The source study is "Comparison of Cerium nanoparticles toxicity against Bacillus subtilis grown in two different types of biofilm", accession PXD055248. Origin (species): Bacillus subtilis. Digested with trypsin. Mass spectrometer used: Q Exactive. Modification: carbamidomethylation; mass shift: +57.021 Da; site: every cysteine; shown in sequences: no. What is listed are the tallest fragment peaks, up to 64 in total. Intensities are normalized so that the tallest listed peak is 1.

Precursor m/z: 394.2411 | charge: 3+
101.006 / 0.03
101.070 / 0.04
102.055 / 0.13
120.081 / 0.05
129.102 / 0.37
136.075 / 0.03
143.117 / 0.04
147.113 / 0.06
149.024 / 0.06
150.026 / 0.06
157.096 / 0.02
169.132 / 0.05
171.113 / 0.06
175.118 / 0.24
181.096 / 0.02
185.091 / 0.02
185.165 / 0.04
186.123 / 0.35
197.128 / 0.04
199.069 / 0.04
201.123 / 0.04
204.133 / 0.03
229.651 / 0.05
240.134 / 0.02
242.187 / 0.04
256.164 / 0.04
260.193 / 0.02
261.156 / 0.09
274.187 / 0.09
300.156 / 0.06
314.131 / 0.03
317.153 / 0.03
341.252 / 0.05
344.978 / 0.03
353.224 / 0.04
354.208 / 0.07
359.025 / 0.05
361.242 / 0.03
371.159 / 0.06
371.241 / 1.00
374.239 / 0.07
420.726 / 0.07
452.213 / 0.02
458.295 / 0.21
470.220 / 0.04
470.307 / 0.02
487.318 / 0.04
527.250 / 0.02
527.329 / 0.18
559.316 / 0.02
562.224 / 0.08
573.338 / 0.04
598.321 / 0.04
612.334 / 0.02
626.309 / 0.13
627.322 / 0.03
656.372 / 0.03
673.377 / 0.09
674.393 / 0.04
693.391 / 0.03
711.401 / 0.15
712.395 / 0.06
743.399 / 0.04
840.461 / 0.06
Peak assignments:
175.12  y1
274.19  y2
371.24  y3
186.12  y3++
470.31  y4
527.33  y5
656.37  y6
743.40  y7
840.46  y8
420.73  y8++
242.19  b2
341.25  b3
711.40  b7
354.21  y3-NH3
693.39  b7-H2O
129.10  internal GV-CO
157.10  internal GV
169.13  internal VP-CO
185.09  internal PS
197.13  internal VP
314.13  internal PSE
470.22  internal PSEGV
102.06  imm(E)
Peptide matches:
1. IKVPSEGVPVR (confident, 99%)
Precursor mass error: +3.3 ppm
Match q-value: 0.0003
Residues whose order the peaks leave open: I1-K2